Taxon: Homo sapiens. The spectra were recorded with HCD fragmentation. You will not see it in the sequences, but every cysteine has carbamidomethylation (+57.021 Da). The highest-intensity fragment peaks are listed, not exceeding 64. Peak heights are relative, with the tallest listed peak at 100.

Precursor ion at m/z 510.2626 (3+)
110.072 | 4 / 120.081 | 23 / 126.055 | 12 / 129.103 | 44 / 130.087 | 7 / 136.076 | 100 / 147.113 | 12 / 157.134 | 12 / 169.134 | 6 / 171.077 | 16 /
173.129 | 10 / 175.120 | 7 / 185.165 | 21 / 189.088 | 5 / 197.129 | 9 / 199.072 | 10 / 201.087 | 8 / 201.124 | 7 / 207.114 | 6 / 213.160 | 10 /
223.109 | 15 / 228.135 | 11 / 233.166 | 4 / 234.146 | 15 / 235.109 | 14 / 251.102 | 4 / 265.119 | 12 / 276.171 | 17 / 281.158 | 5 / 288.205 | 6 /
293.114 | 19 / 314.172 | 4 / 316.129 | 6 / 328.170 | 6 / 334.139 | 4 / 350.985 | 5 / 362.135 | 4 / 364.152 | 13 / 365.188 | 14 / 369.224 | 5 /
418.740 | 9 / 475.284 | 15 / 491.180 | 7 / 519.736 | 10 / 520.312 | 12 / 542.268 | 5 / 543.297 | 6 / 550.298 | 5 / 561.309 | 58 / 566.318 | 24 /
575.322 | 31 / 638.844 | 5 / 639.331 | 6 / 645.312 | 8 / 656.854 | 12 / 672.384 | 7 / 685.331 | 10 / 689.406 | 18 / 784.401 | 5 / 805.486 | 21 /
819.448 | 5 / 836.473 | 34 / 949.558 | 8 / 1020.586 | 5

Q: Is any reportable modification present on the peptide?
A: No modification to report.

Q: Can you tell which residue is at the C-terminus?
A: Lysine (K).

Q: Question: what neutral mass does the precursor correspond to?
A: 1527.766 Da, which is the difference m/z − 1.00728 multiplied by 3.

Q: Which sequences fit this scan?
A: {"ESYEAIFKPVMSK": "99%"}

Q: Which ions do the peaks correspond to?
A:
| m/z | ion |
|---|---|
| 136.076 | imm Y |
| 561.309 | y5 |
| 129.103 | y1-H2O |
| 836.473 | y7 |
| 575.322 | y10²⁺ |
| 566.318 | y10-H2O²⁺ |
| 120.081 | imm F |
| 293.114 | int. YE |
| 689.406 | y6 |
| 276.171 | int. FK |
| 475.284 | y8²⁺ |
| 234.146 | y2 |
| 223.109 | int. SY-CO |
| 365.188 | y3 |
| 364.152 | int. YEA |
| 147.113 | y1 |
| 265.119 | int. YE-CO |
| 656.854 | y11²⁺ |
| 199.072 | b2-H2O |
| 418.740 | y7²⁺ |
| 197.129 | int. PV |
| 949.558 | y8 |
| 201.087 | int. EA |
| 491.180 | b4-H2O |
| 130.087 | y1-NH3 |
| 672.384 | y6-NH3 |
| 169.134 | int. PV-CO |
| 328.170 | int. PVM |
| 543.297 | y5-H2O |
| 189.088 | a2 |
| 819.448 | y7-NH3 |
| 1020.586 | y9 |
| 281.158 | y5²⁺ |
| 314.172 | int. EAI |
| 251.102 | int. SY |
| 362.135 | b3-H2O |

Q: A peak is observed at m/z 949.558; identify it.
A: Peak m/z 949.558 -> y8: the last 8 residues (IFKPVMSK), charge 1+.

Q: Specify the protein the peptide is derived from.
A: Histone deacetylase 1 (HDAC1, Q13547), residues 235 to 247.

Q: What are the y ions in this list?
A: y1, y2, y3, y5, y6, y7, y8, y9, y10 and y11.